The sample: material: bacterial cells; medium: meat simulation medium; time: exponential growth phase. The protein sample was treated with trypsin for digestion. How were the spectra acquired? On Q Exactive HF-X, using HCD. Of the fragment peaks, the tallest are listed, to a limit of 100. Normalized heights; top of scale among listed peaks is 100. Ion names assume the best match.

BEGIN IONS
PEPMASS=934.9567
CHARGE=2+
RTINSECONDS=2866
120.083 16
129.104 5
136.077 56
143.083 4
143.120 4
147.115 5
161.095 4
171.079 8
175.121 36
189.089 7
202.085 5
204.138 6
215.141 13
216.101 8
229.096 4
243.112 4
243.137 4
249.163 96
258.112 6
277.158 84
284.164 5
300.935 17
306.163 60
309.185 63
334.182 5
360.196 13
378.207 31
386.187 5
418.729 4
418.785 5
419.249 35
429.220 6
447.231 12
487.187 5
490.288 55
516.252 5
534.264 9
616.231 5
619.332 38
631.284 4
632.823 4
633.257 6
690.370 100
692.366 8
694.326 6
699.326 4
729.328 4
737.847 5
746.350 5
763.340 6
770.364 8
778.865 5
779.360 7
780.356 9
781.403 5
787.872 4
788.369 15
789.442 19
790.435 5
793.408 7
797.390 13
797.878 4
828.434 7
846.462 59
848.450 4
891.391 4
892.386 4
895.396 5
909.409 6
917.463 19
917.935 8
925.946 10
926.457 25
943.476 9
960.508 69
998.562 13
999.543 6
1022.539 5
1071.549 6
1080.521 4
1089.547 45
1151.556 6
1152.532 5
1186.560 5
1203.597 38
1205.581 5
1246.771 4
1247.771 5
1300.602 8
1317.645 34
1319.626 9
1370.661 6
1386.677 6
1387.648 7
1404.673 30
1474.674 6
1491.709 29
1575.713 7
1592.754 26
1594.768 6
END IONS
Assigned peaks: 175.121 y1+ +R; 306.163 y2+ +M; 419.249 y3+ +I; 490.288 y4+ +A; 619.332 y5+ +E; 690.370 y6+ +A; 789.442 y7+ +V; 846.462 y8+ +G; 960.508 y9+ +N; 1089.547 y10+ +E; 1203.597 y11+ +N; 1317.645 y12+ +N; 1404.673 y13+ +S; 1491.709 y14+ +S; 746.350 y14++; 1592.754 y15+ +T; 277.158 b2+ +YL; 378.207 b3+ +T; 780.356 b7+; 909.409 b8+ +E; 943.476 y9-NH3+; 1071.549 y10-H2O+; 1186.560 y11-NH3+; 1300.602 y12-NH3+; 1387.648 y13-NH3+; 694.326 y13-NH3++; 1474.674 y14-NH3+; 737.847 y14-NH3++; 787.872 y15-H2O++; 788.369 y15-NH3++; 360.196 b3-H2O+; 447.231 b4-H2O+; 534.264 b5-H2O+; 763.340 b7-NH3+; 891.391 b8-H2O+; 892.386 b8-NH3+; 249.163 a2+; 925.946 precursor-H2O++; 161.095 internal TS-CO; 171.079 internal TS-H2O; 189.089 internal TS; 202.085 internal SN; 215.141 internal LT; 229.096 internal NN; 136.077 Y immonium
First choice: YLTSSNNENGVAEAIMR, probability 99%
PTMs: none | Elemental formula: C77H125N23O29S | Mass error: +13.6 ppm | Bonds covered: 15 of 16 | Source protein: Cof-type HAD-IIB family hydrolase (RAK27_02875, A0AAW9JQ36) | Protein positions: 267-283 | Organism: Carnobacterium maltaromaticum | Residues the ladder does not order: Y1-L2